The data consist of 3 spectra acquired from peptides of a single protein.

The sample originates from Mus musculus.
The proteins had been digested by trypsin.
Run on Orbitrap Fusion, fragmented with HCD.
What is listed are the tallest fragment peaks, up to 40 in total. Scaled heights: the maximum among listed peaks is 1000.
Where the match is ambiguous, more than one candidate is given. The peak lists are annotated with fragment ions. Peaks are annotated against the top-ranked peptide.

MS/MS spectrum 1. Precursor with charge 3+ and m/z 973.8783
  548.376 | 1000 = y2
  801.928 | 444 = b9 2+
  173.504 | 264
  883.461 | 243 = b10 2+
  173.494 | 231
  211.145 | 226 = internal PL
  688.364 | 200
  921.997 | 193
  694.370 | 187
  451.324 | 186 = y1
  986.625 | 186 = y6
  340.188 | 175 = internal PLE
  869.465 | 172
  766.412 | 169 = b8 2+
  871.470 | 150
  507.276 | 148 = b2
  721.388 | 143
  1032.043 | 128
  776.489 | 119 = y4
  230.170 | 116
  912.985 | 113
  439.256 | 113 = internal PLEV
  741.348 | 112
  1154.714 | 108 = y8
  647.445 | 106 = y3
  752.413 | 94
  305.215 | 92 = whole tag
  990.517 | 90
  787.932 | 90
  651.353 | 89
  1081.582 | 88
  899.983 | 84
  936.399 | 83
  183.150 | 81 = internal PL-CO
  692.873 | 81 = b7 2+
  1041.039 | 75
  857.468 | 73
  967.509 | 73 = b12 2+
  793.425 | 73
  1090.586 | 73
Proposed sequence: (tmtpro)-SN(deam)C(cam)K(tmtpro)PSTFAYPAPLEVPK(tmtpro) (prob. 98%)

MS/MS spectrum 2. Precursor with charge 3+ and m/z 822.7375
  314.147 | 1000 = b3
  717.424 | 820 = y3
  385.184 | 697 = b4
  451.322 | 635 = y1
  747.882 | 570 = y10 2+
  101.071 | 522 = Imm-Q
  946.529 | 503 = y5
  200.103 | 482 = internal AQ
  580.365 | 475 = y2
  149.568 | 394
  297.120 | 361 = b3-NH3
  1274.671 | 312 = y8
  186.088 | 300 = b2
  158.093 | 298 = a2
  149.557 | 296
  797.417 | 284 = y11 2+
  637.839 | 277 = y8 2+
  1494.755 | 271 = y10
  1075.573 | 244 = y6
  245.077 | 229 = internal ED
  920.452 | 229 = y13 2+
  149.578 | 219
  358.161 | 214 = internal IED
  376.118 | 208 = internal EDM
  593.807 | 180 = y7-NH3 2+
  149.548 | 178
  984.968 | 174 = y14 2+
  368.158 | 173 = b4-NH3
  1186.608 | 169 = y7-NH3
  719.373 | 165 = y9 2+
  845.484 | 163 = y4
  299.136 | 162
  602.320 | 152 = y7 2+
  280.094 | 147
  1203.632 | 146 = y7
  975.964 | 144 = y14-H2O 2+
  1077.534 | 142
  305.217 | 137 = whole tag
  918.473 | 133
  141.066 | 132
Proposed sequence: NAQAIEDMVGYAQETQHEK(tmtpro) (prob. 99%)

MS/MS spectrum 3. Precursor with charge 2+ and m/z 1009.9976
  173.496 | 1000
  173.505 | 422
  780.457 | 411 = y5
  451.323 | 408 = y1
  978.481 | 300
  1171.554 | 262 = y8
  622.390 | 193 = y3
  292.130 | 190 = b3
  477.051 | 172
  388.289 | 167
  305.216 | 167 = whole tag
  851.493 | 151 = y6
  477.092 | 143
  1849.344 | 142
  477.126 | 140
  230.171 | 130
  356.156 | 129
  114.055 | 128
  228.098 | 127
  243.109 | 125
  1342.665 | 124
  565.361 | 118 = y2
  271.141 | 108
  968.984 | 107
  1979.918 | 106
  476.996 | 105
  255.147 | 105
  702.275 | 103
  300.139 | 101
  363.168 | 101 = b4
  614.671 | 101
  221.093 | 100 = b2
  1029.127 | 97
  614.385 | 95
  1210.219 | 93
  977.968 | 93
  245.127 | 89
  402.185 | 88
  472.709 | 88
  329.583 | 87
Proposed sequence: YGAAMALGIC(cam)C(cam)AGTGNK(tmtpro) (prob. 99%)

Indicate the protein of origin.
26S proteasome non-ATPase regulatory subunit 1 (Psmd1, Q3TXS7).

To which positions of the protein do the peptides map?
NAQAIEDMVGYAQETQHEK (525-543), YGAAMALGICCAGTGNK (650-666), SNCKPSTFAYPAPLEVPK (804-821).

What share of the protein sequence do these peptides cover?
54 of 953 residues, which is 6%.